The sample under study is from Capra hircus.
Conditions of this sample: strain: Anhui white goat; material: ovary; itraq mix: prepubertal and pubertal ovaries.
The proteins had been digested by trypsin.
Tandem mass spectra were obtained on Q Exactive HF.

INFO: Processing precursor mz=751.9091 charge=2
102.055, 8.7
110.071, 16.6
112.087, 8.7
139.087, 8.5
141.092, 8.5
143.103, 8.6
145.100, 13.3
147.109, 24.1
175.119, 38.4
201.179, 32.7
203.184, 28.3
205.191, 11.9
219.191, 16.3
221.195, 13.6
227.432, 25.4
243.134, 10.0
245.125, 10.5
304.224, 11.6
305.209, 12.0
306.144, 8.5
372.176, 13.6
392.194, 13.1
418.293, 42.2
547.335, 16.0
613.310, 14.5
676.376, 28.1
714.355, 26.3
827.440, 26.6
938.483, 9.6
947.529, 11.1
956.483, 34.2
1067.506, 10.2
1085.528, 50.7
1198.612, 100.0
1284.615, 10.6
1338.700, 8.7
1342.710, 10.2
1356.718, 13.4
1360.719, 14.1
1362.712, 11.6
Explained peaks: y9 (1085.528), b1 (418.293), y1 (175.119), y8 (956.483), b3 (676.376), y7 (827.440), y6 (714.355), b2 (547.335), y5 (613.310), EEI internal (372.176), y3-17 (392.194), b6 (947.529), y2-17 (245.125), y9-18 (1067.506), EI internal (243.134), y8-18 (938.483), imm. R-17 (112.087), imm. E (102.055), TGF internal (306.144)
Possible identities:
- (+304.21)-LEEITGFFSR (confident, 99%)
Modified residues: an iTRAQ 8-plex tag on the N-terminus; Monoisotopic mass: 1501.8083 Da; Precursor mass error: -3.1 ppm; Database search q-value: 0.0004